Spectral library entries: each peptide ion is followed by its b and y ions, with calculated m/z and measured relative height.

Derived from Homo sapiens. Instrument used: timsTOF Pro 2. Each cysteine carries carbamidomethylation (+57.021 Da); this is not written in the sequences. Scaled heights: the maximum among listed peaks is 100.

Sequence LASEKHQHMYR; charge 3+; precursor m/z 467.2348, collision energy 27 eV
338.1823: 100 y2
436.2032: 42 y6++
469.2228: 45 y3
500.2507: 58 y7++
564.7720: 62 y8++
606.2817: 43 y4
608.2880: 29 y9++
643.8066: 80 y10++
734.3403: 71 y5
871.3992: 29 y6
999.4941: 46 y7

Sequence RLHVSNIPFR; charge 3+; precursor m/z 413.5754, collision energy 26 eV
297.1795: 49 b5++
322.1874: 28 y2
354.2010: 75 b6++
407.2514: 91 b3
419.2401: 94 y3
532.3242: 12 y4
593.3518: 100 b5
646.3671: 66 y5
707.3947: 62 b6
733.3992: 13 y6

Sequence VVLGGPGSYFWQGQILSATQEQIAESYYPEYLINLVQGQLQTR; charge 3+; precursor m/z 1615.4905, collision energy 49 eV
645.3679: 57 y5
702.3893: 100 y6
830.4407: 34 b9
886.4887: 14 y15++
1156.6433: 18 y10
1163.5884: 14 b11
1313.6792: 55 y22++

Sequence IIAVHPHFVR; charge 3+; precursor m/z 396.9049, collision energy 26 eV
279.6610: 24 y4++
298.2125: 39 b3
328.1874: 44 y5++
421.2558: 73 y3
481.7696: 33 y8++
558.3147: 72 y4
655.3674: 100 y5
792.4264: 42 y6
891.4948: 11 y7

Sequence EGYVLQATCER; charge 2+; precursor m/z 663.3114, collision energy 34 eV
304.1616: 25 y2
350.1347: 54 b3
449.2031: 32 b4
464.1922: 20 y3
562.2872: 27 b5
565.2399: 51 y4
636.2770: 66 y5
690.3457: 6 b6
761.3828: 7 b7
764.3356: 100 y6
877.4196: 35 y7
976.4880: 52 y8
1022.4612: 6 b9
1139.5514: 6 y9

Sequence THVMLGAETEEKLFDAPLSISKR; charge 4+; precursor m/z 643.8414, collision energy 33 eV
239.1139: 53 b2
338.1823: 12 b3
390.2459: 45 y3
400.7531: 67 y7++
436.2716: 33 y8++
503.3300: 62 y4
582.3068: 11 b5
590.3621: 83 y5
639.3283: 34 b6
663.8215: 47 b12++
703.4461: 100 y6
710.3654: 55 b7
720.3636: 28 b13++
800.4988: 15 y7
839.4080: 26 b8
851.4113: 53 b15++
886.9298: 35 b16++
996.0258: 48 y18++
1069.4983: 11 b10
1133.6313: 12 y10
1198.5409: 45 b11

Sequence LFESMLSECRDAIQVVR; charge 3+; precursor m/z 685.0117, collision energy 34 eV
261.1598: 54 b2
477.2344: 45 b4
501.3144: 10 y4
558.8008: 11 y9++
608.2748: 37 b5
623.3221: 43 y10++
627.2863: 10 b10++
666.8381: 48 y11++
685.4355: 20 y6
800.4625: 10 y7
832.4164: 77 y14++
890.4238: 10 b15++
896.9377: 100 y15++
970.4719: 23 y16++

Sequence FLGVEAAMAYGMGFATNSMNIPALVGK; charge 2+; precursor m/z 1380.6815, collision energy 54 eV
303.2027: 27 y3
416.2867: 44 y4
487.3239: 95 y5
546.2922: 68 b5
584.3766: 100 y6
617.3293: 96 b6
688.3665: 13 b7
697.4607: 38 y7
819.4069: 58 b8
890.4440: 13 b9
1029.5762: 39 y10
1143.6190: 53 y11
1241.5693: 29 b12
1244.6667: 14 y12
1298.5908: 68 b13
1315.7039: 27 y13
1516.6963: 29 b15
1519.7937: 27 y15

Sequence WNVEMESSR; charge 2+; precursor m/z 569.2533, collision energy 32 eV
301.1295: 83 b2
349.1830: 44 y3
400.1979: 35 b3
478.2256: 87 y4
609.2661: 100 y5
738.3087: 67 y6
837.3771: 60 y7
951.4200: 94 y8

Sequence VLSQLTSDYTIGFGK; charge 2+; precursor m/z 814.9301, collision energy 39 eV
213.1598: 89 b2
351.2027: 44 y3
408.2242: 60 y4
428.2504: 86 b4
521.3082: 18 y5
541.3344: 96 b5
622.3559: 40 y6
642.3821: 44 b6
729.4141: 25 b7
785.4192: 44 y7
900.4462: 47 y8
987.4782: 93 y9
1088.5259: 74 y10
1201.6100: 84 y11
1329.6685: 18 y12
1416.7006: 100 y13

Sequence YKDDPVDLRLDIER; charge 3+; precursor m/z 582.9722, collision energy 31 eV
457.7745: 37 y7++
613.3486: 100 y10++
645.3566: 28 y5
670.8621: 32 y11++
728.3755: 34 y12++

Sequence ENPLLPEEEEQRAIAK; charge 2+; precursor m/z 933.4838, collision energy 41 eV
244.0928: 18 b2
341.1456: 40 b3
454.2296: 82 b4
567.3137: 73 b5
664.3665: 53 b6
686.4308: 16 y6
1073.5586: 39 y9
1299.6539: 100 y11
1308.5955: 39 b11
1412.7380: 63 y12